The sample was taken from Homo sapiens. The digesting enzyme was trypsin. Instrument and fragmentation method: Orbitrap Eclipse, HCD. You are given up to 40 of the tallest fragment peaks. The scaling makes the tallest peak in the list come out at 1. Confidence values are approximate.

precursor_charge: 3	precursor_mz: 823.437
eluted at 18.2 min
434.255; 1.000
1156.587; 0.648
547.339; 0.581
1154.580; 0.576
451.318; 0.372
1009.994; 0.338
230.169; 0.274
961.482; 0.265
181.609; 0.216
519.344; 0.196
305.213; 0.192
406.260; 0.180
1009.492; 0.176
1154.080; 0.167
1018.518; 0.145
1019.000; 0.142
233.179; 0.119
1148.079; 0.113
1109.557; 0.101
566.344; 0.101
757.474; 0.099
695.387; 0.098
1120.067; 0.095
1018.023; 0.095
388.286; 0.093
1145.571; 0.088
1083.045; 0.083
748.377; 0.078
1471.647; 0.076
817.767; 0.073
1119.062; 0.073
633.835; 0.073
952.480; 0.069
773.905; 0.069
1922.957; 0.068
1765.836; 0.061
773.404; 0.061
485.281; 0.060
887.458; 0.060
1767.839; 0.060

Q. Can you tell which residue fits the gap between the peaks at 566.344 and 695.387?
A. The residue matching the gap of 129.043 is glutamate (E), residue mass 129.043.

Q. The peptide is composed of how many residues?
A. The peptide has 16 residues.

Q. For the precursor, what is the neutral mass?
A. Result 2467.289 Da; calc: (m/z − 1.00728) × 3.

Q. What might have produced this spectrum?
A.
  (tmtpro)-EIPLSETERGEVEEDK(tmtpro) (confident, 99%)

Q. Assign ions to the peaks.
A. cleaved tag at 305.21, a1 at 406.26, b1 at 434.26, y1 at 451.32, a2 at 519.34, b2 at 547.34, y2 at 566.34, y3 at 695.39, y10++ at 748.38, b4 at 757.47, b11++ at 773.40, b11++ iso1 at 773.91, b13++ at 887.46, y14-H2O++ at 952.48, y14++ at 961.48, b15++ at 1009.49, b15++ iso1 at 1009.99, y15++ at 1018.02, y15++ iso1 at 1018.52, y7 at 1109.56

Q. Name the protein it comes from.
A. Golgin subfamily B member 1 (GOLGB1, Q14789), residues 1026 to 1041.